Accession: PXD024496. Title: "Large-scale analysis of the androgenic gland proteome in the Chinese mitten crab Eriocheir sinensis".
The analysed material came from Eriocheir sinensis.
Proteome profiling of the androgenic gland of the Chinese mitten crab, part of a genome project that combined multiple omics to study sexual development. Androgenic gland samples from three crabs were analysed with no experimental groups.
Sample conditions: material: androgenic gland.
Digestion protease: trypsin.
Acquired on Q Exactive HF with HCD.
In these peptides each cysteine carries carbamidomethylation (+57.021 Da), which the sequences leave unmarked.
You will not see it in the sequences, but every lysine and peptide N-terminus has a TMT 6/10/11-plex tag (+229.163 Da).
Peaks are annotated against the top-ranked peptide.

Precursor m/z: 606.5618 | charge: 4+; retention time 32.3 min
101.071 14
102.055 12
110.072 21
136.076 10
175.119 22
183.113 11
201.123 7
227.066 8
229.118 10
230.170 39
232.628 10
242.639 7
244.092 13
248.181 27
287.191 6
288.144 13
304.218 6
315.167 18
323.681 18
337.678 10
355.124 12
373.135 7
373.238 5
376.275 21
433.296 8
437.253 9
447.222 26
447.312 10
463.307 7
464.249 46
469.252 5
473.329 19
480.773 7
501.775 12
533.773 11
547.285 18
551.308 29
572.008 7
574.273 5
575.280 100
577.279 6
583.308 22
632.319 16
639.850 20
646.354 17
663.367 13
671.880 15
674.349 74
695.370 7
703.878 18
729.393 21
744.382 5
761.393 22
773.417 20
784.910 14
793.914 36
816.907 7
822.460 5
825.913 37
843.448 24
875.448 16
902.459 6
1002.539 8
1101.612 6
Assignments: 175.119 (y1 +R), 469.252 (y5^2+), 533.773 (y6^2+ +E), 583.308 (y7^2+ +V), 639.850 (y8^2+ +L), 703.878 (y9^2+ +Q), 761.393 (y10^2+ +D), 825.913 (y11^2+ +E), 875.448 (y12^2+ +V), 287.191 (b1 +G), 447.222 (b2 +C), 575.280 (b3 +Q), 674.349 (b4 +V), 773.417 (b5 +V), 902.459 (b6 +E), 437.253 (y5-64^2+), 1002.539 (y6-64), 501.775 (y6-64^2+), 1101.612 (y7-64), 551.308 (y7-64^2+), 671.880 (y9-64^2+), 695.370 (y9-17^2+), 729.393 (y10-64^2+), 793.914 (y11-64^2+), 816.907 (y11-18^2+), 843.448 (y12-64^2+), 547.285 (a3), 646.354 (a4), 201.123 (int. VE-28), 229.118 (int. VE), 244.092 (int. DQ), 355.124 (int. EDQ-18), 373.135 (int. EDQ), 101.071 (imm Q), 102.055 (imm E), 230.170 (tag ion)
Ranking:
* GCQVVEDQLVEEM(ox)KER (99%)
PTMs: oxidation on M13
Elemental formula: C95[13C]8H173N25[15N]2O35S2
Mass error: -2.3 ppm
Matched intensity: 67%
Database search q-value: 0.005
Protein match: glutamate dehydrogenase [NAD(P)(+)] (G3M5H4)
Position in protein: 82-97
Measured neutral mass: 2422.218 Da